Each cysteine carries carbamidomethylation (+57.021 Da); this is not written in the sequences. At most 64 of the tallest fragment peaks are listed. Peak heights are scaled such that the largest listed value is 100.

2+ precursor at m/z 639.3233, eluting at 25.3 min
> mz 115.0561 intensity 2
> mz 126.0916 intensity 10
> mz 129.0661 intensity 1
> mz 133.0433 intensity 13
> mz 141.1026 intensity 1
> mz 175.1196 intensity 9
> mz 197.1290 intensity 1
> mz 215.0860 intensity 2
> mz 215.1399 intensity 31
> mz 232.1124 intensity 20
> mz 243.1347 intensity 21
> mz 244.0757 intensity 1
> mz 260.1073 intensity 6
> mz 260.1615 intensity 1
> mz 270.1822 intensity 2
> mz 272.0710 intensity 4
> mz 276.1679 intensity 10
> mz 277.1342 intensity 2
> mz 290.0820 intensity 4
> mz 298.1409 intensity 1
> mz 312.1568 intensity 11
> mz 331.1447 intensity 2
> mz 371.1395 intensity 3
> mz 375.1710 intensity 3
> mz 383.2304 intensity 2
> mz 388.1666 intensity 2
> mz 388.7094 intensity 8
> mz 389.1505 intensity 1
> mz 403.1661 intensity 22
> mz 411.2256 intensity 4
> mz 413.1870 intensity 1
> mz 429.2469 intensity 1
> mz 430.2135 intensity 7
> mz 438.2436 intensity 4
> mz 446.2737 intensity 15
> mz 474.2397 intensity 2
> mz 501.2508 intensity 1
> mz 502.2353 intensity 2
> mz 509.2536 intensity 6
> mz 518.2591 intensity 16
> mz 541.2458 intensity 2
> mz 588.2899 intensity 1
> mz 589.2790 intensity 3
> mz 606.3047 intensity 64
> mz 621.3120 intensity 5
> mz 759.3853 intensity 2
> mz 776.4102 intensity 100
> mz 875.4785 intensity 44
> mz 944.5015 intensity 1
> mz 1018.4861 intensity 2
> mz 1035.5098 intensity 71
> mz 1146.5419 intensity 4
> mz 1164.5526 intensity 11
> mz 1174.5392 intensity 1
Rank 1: LECVK(ac)CK(ac)TR 90%
Modifications: acetylation on K5 and acetylation on K7 | Calculated monoisotopic mass: 1276.6268 Da | Error: +4.1 ppm | Backbone bonds with an ion: 8 of 8
Annotated peaks:
175.12 y1
276.17 y2
446.27 y3
606.30 y4
776.41 y5
388.71 y5 2+
875.48 y6
438.24 y6 2+
1035.51 y7
518.26 y7 2+
1164.55 y8
243.13 b2
403.17 b3
502.24 b4
429.25 y3-NH3
588.29 y4-H2O
589.28 y4-NH3
759.39 y5-NH3
1018.49 y7-NH3
509.25 y7-H2O 2+
1146.54 y8-H2O
215.14 a2
375.17 a3
474.24 a4
232.11 int. CV-CO
260.11 int. CV
270.18 int. VK(ac)
272.07 int. EC-H2O
290.08 int. EC
331.14 int. K(ac)C
371.14 int. ECV-H2O
389.15 int. ECV
430.21 int. CVK(ac)
501.25 int. K(ac)CK(ac)
126.09 imm K(ac)-NH3
133.04 imm C(cam)

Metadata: Sample source (organism): Saccharomyces cerevisiae. The sample: material: cells; medium: medium lacking leucine and uracil. Peptides were produced with trypsin as the protease. Instrument and fragmentation method: Orbitrap Eclipse, HCD.